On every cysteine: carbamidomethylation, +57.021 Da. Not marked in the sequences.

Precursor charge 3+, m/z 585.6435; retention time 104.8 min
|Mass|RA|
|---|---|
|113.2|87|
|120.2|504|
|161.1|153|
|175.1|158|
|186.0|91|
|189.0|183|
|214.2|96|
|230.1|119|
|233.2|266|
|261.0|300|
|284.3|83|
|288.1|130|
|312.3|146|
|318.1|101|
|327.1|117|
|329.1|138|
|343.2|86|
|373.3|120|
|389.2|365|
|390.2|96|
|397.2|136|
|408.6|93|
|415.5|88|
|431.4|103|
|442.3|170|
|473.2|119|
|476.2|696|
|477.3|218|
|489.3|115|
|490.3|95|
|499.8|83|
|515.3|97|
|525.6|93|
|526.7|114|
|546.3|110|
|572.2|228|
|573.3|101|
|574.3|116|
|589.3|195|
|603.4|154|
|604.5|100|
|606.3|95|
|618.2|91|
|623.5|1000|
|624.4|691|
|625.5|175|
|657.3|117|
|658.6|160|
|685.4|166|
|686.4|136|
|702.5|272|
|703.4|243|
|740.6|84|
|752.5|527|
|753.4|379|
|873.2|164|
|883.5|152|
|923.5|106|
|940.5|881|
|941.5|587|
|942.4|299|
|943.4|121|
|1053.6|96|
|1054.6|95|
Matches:
* IFLDNVLGMEFSTIR - firm, 99%
Elemental formula: C80H127N19O23S | Mass error: +0.8 ppm | Matched intensity: 54% | Measured neutral mass: 1753.909 Da | Order not shown by the fragments: I1-F2, L3-D4
Ion assignments:
* 120.2 = immonium F
* 175.1 = y1
* 233.2 = a2
* 261.0 = b2
* 288.1 = y2
* 312.3 = y5^2
* 389.2 = y3
* 390.2 = y3+i
* 408.6 = b7^2
* 442.3 = y7^2
* 476.2 = y4
* 477.3 = y4+i
* 489.3 = b4
* 603.4 = b5
* 623.5 = y5
* 685.4 = b6-NH3
* 702.5 = b6
* 752.5 = y6
* 883.5 = y7
* 940.5 = y8
* 941.5 = y8+i
* 1053.6 = y9

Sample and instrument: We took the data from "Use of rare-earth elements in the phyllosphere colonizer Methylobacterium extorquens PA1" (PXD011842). Species of origin: Methylorubrum extorquens PA1. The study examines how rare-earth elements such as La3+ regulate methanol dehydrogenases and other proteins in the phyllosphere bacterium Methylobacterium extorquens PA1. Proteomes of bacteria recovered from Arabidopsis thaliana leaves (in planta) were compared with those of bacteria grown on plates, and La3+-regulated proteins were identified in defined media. Sample conditions: strain: PA1; material: bacterial cells. Protease used: trypsin. Mass spectrometer Orbitrap Fusion, fragmentation HCD. Fragment m/z values are accurate only to about 0.5.